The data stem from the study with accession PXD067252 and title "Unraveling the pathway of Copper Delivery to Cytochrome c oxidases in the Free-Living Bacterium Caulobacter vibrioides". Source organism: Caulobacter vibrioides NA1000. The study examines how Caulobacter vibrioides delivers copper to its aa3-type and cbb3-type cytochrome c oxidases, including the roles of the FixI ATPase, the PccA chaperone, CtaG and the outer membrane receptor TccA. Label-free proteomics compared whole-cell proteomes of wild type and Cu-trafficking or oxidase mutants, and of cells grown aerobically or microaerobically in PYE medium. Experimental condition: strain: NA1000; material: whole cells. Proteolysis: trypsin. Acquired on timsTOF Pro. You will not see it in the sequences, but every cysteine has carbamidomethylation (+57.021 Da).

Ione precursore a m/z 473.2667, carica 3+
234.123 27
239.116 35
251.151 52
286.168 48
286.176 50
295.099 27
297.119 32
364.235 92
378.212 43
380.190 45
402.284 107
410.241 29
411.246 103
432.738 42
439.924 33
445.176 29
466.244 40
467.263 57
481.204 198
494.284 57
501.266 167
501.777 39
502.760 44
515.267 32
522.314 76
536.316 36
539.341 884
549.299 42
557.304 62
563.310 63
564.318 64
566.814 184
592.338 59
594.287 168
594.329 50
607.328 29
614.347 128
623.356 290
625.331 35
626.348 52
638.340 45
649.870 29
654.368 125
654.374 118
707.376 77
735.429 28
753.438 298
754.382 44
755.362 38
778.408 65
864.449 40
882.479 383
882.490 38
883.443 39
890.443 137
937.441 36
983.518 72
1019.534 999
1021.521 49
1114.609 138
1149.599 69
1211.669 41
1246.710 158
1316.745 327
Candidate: TALLHEVDHRVK, 0.99
Formula: C62H104N20O18 | Calculated monoisotopic mass: 1416.7837 Da | Share of listed intensity explained: 68% | Backbone bonds with an ion: 9 of 11 | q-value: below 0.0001 | From protein: Photosensory histidine protein kinase LovK (lovK, A0A0H3C379) | Position in protein: 172-183 | Order taken from the database: R10-K12
Labelled peaks: y8 (1019.534); y4 (539.341); y7 (882.479); y11 (1316.745); y6 (753.438); y10++ (623.356); int HEVD (481.204); y9++ (566.814); y8-H2O++ (501.266); y9-H2O (1114.609); y10-H2O++ (614.347); y5 (654.368); y3 (402.284); int LLH (364.235); y4-NH3 (522.314); precursor-H2O+++ (467.263); int LH (251.151); b3 (286.176); int LHE (380.190); y9+++ (378.212); y7-H2O++ (432.738); b5 (536.316); y11-H2O++ (649.870); y6-H2O (735.429)